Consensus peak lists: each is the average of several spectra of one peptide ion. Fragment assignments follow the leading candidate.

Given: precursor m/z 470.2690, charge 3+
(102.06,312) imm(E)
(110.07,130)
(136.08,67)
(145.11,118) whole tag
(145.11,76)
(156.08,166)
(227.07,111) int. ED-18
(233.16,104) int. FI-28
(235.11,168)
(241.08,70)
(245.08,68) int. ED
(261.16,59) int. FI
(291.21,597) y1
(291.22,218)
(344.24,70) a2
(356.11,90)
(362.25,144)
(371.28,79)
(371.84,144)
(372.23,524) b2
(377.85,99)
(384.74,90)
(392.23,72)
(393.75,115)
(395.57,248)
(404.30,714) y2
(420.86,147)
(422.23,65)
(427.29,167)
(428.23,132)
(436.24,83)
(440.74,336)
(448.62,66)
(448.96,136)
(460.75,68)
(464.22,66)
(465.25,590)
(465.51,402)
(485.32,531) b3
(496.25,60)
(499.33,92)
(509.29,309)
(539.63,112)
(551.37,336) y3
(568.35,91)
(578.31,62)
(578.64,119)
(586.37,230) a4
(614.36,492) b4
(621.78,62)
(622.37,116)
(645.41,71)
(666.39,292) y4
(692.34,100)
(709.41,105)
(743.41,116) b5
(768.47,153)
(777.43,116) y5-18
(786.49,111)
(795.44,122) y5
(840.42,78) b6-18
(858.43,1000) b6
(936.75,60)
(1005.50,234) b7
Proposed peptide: (+144.10)-VQLEEDFIK(+144.10) (confidence 0.99)
Elemental formula: C59[13C]6H105N13[15N]2O19; Monoisotopic mass: 1407.7853 Da; Bonds covered: 7 of 8

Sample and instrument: Derived from Plasmodium falciparum. Peptide fragmentation: HCD.